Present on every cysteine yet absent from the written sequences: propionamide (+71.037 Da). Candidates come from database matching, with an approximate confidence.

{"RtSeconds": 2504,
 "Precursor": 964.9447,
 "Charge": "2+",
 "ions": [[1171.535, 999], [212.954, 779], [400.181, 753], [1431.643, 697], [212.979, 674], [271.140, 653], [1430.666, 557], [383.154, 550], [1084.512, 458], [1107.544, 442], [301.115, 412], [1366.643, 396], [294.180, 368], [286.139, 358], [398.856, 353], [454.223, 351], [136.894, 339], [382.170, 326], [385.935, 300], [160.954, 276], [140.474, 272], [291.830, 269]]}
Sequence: VNGEVMQSSNTNQM[+15.9949]VFK (good, 90%)
Modifications: oxidation on M14
Elemental formula: C79H129N23O29S2
Precursor mass error: -1.0 ppm
Backbone bonds with an ion: 5 of 16
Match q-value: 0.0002
From protein: Oxaloacetate tautomerase FAHD2A, mitochondrial (FAHD2A, F1MLX0)
Residues: 239-255
Precursor neutral mass: 1927.875 Da
Peaks accounted for: 1171.54 [y10], 400.18 [b4], 271.14 [b3], 383.15 [b4-NH3], 1084.51 [y9], 1107.54 [y10-CH4SO], 301.12 [NGE internal], 1366.64 [y12-CH4SO], 294.18 [y2], 286.14 [GEV internal], 382.17 [b4-H2O]

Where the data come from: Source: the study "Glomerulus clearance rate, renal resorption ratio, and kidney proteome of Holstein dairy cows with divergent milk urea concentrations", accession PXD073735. Organism(s): Bos taurus. The proteins underwent trypsin digestion. Acquired on Q Exactive HF.